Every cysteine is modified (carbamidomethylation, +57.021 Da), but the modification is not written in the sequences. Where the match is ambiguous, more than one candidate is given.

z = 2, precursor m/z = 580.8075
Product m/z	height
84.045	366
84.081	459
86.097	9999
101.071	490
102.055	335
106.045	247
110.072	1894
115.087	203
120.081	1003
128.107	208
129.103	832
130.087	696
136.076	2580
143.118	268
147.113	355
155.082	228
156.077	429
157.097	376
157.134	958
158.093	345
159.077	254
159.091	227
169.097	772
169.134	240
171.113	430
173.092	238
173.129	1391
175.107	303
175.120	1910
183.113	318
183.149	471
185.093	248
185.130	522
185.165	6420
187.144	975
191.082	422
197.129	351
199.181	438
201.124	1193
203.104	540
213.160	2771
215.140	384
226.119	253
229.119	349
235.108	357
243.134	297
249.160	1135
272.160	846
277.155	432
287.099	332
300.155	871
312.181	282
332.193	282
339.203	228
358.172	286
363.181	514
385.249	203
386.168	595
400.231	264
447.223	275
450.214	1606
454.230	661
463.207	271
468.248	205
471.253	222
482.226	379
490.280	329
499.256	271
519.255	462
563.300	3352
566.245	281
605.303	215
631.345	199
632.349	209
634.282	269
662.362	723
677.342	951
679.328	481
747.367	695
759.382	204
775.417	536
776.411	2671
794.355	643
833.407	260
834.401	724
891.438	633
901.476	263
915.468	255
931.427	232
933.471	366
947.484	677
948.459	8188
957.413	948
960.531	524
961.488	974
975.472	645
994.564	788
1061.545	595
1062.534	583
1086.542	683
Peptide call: VLGDNVISGMR
Match probability: 99%
PTMs: none
Chemical formula: C48H85N15O16S
Monoisotopic mass: 1159.6019 Da
Share of listed intensity explained: 54%
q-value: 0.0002
From protein: NADH dehydrogenase-like protein (SRIMR7_24625, A0ABY3Z4U6)
Location: 321-331
Observed mass: 1159.600 Da
Matched peaks:
m/z 86.097: immonium L/I
m/z 143.118: internal-LG-CO
m/z 158.093: y1-NH3
m/z 171.113: internal-LG
m/z 173.129: internal-IS-CO
m/z 175.120: y1
m/z 183.113: internal-IS-H2O
m/z 185.165: a2
m/z 201.124: internal-IS
m/z 213.160: b2
m/z 287.099: internal-GDN
m/z 363.181: y3
m/z 386.168: internal-GDNV
m/z 450.214: y4
m/z 482.226: b5-NH3
m/z 499.256: b5
m/z 563.300: y5
m/z 662.362: y6
m/z 759.382: y7-NH3
m/z 776.411: y7
m/z 891.438: y8
m/z 931.427: y9-NH3
m/z 948.459: y9
m/z 1061.545: y10

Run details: Sample: Streptomyces rimosus subsp. rimosus. Sample conditions: material: cells. Cleavage enzyme: trypsin. MS instrument: Q Exactive HF. Note that fragments of known charge are reported as if singly charged.